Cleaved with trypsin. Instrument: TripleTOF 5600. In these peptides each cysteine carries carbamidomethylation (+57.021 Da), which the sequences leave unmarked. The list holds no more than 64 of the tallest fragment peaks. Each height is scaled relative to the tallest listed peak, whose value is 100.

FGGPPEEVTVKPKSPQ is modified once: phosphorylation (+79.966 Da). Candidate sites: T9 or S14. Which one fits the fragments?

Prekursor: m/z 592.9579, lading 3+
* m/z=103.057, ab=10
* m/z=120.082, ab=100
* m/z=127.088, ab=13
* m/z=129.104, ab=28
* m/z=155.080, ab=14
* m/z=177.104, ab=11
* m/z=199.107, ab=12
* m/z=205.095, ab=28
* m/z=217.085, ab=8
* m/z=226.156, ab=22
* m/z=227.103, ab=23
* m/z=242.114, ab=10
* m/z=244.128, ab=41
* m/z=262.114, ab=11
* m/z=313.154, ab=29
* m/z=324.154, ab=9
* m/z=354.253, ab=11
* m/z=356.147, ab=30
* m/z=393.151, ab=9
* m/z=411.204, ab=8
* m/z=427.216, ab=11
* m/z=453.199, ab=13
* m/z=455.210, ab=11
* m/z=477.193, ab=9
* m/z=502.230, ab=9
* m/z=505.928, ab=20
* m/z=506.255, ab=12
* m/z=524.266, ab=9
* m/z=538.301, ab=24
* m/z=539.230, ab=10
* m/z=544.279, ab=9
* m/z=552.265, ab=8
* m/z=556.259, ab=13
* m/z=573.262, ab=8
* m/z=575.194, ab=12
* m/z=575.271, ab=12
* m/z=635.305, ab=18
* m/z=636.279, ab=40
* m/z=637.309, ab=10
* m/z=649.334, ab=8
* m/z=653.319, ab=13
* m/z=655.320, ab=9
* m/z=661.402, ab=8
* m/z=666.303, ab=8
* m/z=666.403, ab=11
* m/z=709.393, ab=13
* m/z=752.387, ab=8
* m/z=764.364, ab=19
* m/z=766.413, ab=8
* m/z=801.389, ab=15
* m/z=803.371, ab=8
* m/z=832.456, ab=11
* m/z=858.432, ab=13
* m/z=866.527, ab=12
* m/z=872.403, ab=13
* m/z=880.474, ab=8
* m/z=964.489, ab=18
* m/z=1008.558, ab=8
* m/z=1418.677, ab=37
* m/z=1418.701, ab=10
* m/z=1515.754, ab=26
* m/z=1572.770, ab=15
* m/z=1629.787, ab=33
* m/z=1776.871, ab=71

FGGPPEEVTVKPKS[Phospho]PQ, with S14 as the site. y4 at 539.230, y5 at 636.279 and y6 at 764.364 will fit S14 but will not fit T9.

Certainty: 99%
Peaks accounted for:
* 244.128 = y2
* 539.230 = y4
* 636.279 = y5
* 764.364 = y6
* 964.489 = y8
* 1418.701 = y12
* 1515.754 = y13
* 1572.770 = y14
* 1629.787 = y15
* 205.095 = b2
* 262.114 = b3
* 227.103 = y2-NH3
* 313.154 = y3-H3PO4
* 538.301 = y5-H3PO4
* 666.403 = y6-H3PO4
* 709.393 = y13-H3PO4(2+)
* 766.413 = y15-H3PO4(2+)
* 177.104 = a2
* 1776.871 = precursor
* 127.088 = internal GP-CO
* 155.080 = internal GP
* 226.156 = internal KP
* 324.154 = internal PPE
* 354.253 = internal KPK
* 356.147 = internal PEE
* 453.199 = internal PPEE
* 552.265 = internal PPEEV
* 556.259 = internal PEEVT
* 653.319 = internal PPEEVT
* 120.082 = Imm-F